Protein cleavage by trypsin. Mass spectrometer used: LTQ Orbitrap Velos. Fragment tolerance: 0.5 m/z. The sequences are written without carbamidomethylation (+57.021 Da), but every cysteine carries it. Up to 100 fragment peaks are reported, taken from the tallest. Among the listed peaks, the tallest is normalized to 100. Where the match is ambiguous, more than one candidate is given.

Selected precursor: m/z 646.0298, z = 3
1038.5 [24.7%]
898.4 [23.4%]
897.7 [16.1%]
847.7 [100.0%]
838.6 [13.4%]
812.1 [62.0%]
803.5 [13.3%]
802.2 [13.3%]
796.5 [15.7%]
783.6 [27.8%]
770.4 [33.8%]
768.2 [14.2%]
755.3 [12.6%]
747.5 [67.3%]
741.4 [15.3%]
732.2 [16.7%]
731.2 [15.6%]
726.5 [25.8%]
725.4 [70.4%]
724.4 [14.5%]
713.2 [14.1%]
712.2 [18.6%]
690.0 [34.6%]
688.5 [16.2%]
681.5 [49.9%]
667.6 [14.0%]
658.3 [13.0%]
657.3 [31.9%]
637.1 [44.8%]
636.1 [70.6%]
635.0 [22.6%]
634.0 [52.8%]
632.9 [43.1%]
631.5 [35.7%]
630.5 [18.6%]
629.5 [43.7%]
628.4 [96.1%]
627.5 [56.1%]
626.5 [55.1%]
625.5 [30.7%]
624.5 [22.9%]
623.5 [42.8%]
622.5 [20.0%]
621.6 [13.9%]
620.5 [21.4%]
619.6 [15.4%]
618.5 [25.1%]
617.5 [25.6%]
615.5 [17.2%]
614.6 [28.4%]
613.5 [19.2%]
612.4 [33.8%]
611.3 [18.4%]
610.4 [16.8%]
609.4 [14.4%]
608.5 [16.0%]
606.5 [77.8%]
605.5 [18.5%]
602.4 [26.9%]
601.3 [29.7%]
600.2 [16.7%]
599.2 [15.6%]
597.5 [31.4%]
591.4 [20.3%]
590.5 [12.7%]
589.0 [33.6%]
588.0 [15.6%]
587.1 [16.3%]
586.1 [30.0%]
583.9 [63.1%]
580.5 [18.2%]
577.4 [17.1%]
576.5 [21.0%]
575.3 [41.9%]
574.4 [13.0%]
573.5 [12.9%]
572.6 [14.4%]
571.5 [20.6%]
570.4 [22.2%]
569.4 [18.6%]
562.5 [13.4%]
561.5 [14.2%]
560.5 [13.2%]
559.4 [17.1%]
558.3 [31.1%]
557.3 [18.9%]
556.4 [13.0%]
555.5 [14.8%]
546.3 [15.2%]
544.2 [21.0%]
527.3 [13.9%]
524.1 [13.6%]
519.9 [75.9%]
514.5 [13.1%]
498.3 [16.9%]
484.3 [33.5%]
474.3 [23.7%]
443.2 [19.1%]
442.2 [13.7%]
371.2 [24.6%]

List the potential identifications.
  [Acetyl]-VTAEDVLKPGTADILVPR, probable, 85%

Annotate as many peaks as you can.
mz,ion
371.2,y3
484.3,y4
597.5,y5
1038.5,y10
519.9,y10++
583.9,y11++
690.0,y13++
747.5,y14++
812.1,y15++
847.7,y16++
443.2,b4
558.3,b5
657.3,b6
770.4,b7
898.4,b8
498.3,b9++
783.6,b15++ or y7
658.3,b6 13C

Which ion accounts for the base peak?
m/z 847.7 is due to y16++, that is, the last 16 residues (AEDVLKPGTADILVPR), charge 2+.

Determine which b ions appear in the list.
b4, b5, b6, b7, b8 and b9.

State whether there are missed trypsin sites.
No missed cleavages.